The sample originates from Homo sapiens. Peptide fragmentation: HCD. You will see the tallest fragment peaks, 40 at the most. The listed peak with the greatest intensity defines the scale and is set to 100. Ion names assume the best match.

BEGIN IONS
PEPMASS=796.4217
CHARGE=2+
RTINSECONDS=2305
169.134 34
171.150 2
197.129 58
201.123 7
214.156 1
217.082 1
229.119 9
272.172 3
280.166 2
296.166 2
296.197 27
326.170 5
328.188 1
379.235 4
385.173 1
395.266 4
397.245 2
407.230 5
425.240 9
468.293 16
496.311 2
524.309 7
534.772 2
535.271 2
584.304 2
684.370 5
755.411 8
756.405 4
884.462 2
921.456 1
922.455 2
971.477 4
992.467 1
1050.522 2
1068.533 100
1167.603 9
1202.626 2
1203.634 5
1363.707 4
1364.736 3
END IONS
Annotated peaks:
272.172,y2
468.293,y4
684.370,y6
755.411,y7
884.462,y8
971.477,y9
1068.533,y10
534.772,y10^2
1167.603,y11
584.304,y11^2
1363.707,y13
229.119,b2
326.170,b3
425.240,b4
524.309,b5
1050.522,y10-18
407.230,b4-18
201.123,a2
397.245,a4
496.311,a5
169.134,internal PV-28
197.129,internal PV
217.082,internal SE
296.197,internal PVV
385.173,internal PSEA
535.271,y10^2 M+1
Top candidate: VEPVVPSEASEPVPR
Certainty: 99%
Monoisotopic mass: 1590.8253 Da; Mass error: +2.2 ppm; Protein match: TraB domain-containing protein (TRABD, Q9H4I3); Protein positions: 14-28; Observed mass: 1590.829 Da